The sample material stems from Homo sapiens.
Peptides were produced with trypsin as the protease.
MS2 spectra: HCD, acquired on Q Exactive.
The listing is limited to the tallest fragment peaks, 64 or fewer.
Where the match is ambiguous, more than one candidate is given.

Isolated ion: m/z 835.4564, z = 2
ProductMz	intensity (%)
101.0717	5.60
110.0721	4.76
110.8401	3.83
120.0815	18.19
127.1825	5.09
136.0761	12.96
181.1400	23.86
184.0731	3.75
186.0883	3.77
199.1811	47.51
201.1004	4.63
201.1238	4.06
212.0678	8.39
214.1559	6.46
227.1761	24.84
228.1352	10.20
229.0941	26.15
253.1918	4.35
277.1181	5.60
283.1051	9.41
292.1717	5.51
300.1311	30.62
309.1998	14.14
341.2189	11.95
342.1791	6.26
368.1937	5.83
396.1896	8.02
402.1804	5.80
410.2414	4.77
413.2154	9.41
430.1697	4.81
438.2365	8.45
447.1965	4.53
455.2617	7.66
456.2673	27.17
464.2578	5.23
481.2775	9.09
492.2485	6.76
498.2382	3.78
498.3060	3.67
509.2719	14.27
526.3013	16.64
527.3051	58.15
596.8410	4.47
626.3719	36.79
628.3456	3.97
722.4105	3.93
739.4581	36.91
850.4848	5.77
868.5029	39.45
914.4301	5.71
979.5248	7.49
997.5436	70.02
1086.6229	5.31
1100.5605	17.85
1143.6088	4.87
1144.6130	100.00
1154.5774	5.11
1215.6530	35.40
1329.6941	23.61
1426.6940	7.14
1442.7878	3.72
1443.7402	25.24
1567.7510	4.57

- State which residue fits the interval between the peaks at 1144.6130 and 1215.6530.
  The gap comes to 71.0400. The residue that fits is alanine (A), residue mass 71.0371.

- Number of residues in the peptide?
  The peptide has 14 residues.

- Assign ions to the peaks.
  m/z 1144.6130: y9
m/z 997.5436: y8
m/z 527.3051: y4
m/z 199.1811: a2
m/z 868.5029: y7
m/z 739.4581: y6
m/z 626.3719: y5
m/z 1215.6530: y10
m/z 300.1311: internal NNA
m/z 456.2673: y3
m/z 229.0941: internal NN
m/z 1443.7402: y12
m/z 227.1761: b2
m/z 181.1400: y1
m/z 1329.6941: y11
m/z 120.0815: imm. F
m/z 526.3013: b5
m/z 509.2719: b5-17
m/z 309.1998: y2
m/z 341.2189: b3
m/z 228.1352: internal LN
m/z 413.2154: internal LNNA
m/z 438.2365: b4-17
m/z 455.2617: b4
m/z 979.5248: y8-18
m/z 342.1791: internal LNN
m/z 850.4848: y7-18
m/z 914.4301: b8-17
m/z 101.0717: imm. Q
m/z 277.1181: internal FE
m/z 292.1717: y2-17
m/z 1143.6088: b10
m/z 201.1004: internal NN-28
m/z 186.0883: internal NA
m/z 498.3060: a5

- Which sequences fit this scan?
  * LLNNAFEELVAFQR[+6.0201] (99%)

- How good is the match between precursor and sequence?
  Calc. m/z 835.4538, error +3.1 ppm.

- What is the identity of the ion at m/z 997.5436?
  For m/z 997.5436, the assignment is y8: the last 8 residues (EELVAFQR), charge 1+.